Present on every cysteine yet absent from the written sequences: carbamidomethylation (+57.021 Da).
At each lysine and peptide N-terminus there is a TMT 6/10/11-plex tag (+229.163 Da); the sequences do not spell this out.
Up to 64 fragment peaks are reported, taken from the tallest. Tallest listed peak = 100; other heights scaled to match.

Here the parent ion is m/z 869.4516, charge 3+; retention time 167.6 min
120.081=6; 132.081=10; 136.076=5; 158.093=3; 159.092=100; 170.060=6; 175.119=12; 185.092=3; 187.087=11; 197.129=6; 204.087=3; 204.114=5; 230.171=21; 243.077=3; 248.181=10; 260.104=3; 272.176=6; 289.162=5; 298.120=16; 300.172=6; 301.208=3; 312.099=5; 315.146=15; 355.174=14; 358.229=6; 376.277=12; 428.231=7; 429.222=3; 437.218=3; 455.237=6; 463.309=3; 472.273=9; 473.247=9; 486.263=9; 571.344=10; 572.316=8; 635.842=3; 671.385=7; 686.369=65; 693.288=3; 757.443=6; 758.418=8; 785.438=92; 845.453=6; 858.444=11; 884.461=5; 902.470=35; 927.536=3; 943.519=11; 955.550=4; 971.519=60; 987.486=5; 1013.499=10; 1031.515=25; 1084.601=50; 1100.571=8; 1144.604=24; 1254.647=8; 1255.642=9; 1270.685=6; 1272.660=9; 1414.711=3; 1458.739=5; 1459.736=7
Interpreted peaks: 158.093 -> y1-NH3; 159.092 -> immonium W; 175.119 -> y1; 230.171 -> whole tag; 272.176 -> WL-CO internal; 289.162 -> y3; 300.172 -> WL internal; 315.146 -> WQ internal; 358.229 -> b1; 428.231 -> LWQ internal; 472.273 -> b2; 473.247 -> y5-CH4SO; 571.344 -> b3; 572.316 -> y6-CH4SO; 671.385 -> y7-CH4SO; 686.369 -> b4; 757.443 -> a5; 758.418 -> y8-CH4SO; 785.438 -> b5; 845.453 -> y9-CH4SO; 902.470 -> y10-CH4SO; 943.519 -> a6; 971.519 -> b6; 1031.515 -> y11-CH4SO; 1084.601 -> b7; 1144.604 -> y12-CH4SO; 1270.685 -> b8; 1272.660 -> y13-CH4SO; 1458.739 -> y14-CH4SO; 1459.736 -> y14-CH4SO+i
Assignment: QNVDVWLWQLEGSSVVTM(+15.99)GGR
Confidence: strong
PTMs: oxidation on M18
Molecular formula: C112[13C]4H181N30[15N]O35S
Precursor error: +6.4 ppm
Intensity explained: 75%
Bonds covered: 10 of 20
Protein match: 3-hydroxyanthranilate 3,4-dioxygenase (HAAO, P46952)
Position in protein: 224-244
Observed mass: 2605.333 Da

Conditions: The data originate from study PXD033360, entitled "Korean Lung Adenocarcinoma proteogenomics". Organism(s): Homo sapiens. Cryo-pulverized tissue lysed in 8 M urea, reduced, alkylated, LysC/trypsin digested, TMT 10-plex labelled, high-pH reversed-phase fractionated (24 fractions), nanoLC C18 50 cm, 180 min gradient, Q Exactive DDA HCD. Protease: trypsin. Which instrument and fragmentation? Q Exactive and HCD.